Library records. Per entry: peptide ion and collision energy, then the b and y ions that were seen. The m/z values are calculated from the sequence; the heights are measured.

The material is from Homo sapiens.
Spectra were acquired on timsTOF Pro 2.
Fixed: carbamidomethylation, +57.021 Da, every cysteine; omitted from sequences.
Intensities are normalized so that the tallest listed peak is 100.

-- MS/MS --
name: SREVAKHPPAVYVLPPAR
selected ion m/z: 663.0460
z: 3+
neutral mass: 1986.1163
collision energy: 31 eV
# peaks
404.725[75] b7++
453.251[67] b8++
501.778[50] b9++
553.346[48] y5
590.348[100] y11++
652.414[92] y6
671.383[39] b6
717.896[43] b13++
774.438[61] b14++
808.442[32] b7
815.477[49] y7
985.583[38] y9
1082.636[21] y10

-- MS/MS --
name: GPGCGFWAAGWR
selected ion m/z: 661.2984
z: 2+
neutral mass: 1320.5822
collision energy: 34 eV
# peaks
372.134[41] b4
429.155[60] b5
489.257[66] y4
560.294[100] y5
576.224[56] b6
746.373[29] y6
833.340[29] b8
893.442[81] y7
950.463[66] y8
1110.494[47] y9
1147.478[25] b11
1167.515[25] y10

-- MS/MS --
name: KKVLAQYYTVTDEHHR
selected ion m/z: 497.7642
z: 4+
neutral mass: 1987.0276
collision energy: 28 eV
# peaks
312.178[56] y2
356.266[66] b3
447.215[49] y7++
449.237[46] y3
469.350[56] b4
497.739[100] y8++
540.387[49] b5
578.279[37] y4
579.270[56] y9++
660.802[49] y10++
668.445[49] b6
693.306[46] y5
724.831[34] y11++
760.350[64] y12++
794.354[61] y6
831.509[47] b7
893.422[37] y7
994.470[6] y8
994.572[16] b8

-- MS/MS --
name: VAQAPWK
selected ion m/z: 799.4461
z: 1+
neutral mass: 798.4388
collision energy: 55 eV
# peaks
299.171[35] b3
333.192[27] y2
430.245[100] y3
467.261[43] b5
501.282[78] y4
629.341[41] y5
653.341[75] b6
700.378[52] y6